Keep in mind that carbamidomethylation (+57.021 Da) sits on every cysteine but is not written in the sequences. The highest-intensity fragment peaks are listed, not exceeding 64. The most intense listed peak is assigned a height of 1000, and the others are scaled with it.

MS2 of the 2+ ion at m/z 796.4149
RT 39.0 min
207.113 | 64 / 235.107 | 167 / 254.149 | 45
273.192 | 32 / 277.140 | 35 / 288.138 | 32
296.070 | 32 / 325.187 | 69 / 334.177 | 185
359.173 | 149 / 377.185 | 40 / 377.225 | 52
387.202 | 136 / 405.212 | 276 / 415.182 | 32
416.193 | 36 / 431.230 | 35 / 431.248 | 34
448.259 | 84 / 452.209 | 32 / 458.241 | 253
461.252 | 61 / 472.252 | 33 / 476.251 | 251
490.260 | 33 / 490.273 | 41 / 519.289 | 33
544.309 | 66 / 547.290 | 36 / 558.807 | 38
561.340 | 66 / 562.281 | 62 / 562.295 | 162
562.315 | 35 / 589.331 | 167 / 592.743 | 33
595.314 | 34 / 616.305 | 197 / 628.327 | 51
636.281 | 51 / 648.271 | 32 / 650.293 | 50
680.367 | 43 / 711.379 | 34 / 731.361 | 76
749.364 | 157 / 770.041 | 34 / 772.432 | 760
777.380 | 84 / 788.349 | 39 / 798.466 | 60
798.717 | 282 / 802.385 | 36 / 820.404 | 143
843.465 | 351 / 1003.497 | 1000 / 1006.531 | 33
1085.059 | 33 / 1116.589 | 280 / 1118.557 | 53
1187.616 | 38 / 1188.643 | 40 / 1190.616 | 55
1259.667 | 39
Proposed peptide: SFVAALCAPITGASAR, probability 0.99
Mods: only the fixed ones
Cleavages seen: 10 of 15
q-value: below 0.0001
Protein match: Ubiquinol oxidase subunit 2 (qoxA, A0A0H3C994)
Protein positions: 338-353
Taxon: Caulobacter vibrioides
Residues whose order the peaks leave open: S1-F2, P9-I10, G12-A13, S14-R16
Ion assignments: 207.113 -> a2; 235.107 -> b2; 334.177 -> b3; 387.202 -> b4-H2O; 405.212 -> b4; 448.259 -> a5; 458.241 -> b5-H2O; 461.252 -> y5; 476.251 -> b5; 561.340 -> a6; 562.295 -> y6; 589.331 -> b6; 731.361 -> b7-H2O; 749.364 -> b7; 772.432 -> y8; 802.385 -> b8-H2O; 820.404 -> b8; 843.465 -> y9; 1003.497 -> y10; 1116.589 -> y11; 1187.616 -> y12; 1259.667 -> b13

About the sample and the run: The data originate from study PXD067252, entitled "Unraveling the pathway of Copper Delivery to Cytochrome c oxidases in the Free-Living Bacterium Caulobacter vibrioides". This one is from Caulobacter vibrioides NA1000. The sample: strain: NA1000; material: whole cells. Enzymatic digestion was performed using trypsin. Instrument of acquisition: timsTOF Pro.